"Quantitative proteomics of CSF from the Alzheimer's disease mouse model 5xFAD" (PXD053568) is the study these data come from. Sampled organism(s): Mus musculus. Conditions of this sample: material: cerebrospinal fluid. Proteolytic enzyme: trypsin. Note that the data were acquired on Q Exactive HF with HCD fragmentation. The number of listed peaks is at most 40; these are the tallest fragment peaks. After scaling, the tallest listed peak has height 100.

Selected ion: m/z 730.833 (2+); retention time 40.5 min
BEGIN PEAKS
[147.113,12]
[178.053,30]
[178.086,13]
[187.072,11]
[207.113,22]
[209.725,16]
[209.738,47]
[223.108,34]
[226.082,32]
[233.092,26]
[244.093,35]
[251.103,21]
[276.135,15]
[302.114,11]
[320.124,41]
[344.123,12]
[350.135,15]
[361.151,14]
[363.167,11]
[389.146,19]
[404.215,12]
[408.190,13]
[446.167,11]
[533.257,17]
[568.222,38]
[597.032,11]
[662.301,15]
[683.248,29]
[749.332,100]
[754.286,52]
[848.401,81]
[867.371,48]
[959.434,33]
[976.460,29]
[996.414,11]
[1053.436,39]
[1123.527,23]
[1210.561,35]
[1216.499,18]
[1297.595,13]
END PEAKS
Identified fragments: 147.113 -> y1, 404.215 -> y3, 533.257 -> y4, 662.301 -> y5, 749.332 -> y6, 848.401 -> y7, 976.460 -> y8, 1123.527 -> y9, 1210.561 -> y10, 1297.595 -> y11, 251.103 -> b2, 959.434 -> y8-NH3, 233.092 -> b2-H2O, 320.124 -> b3-H2O, 223.108 -> a2, 276.135 -> int(FQ), 363.167 -> int(SFQ)
Assignment: YSSFQVSEEQEK
ID confidence: 0.99
Other contenders: none close
Modifications: none
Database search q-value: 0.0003
Further peaks fit a co-eluting peptide: ENYGELADC[Carbamidomethyl]C[Carbamidomethyl]TK, 2+, precursor 730.30. Ions: 244.093 -> b2, 408.190 -> y3, 568.222 -> y4, 683.248 -> y5, 754.286 -> y6, 867.371 -> y7, 996.414 -> y8, 1053.436 -> y9, 1216.499 -> y10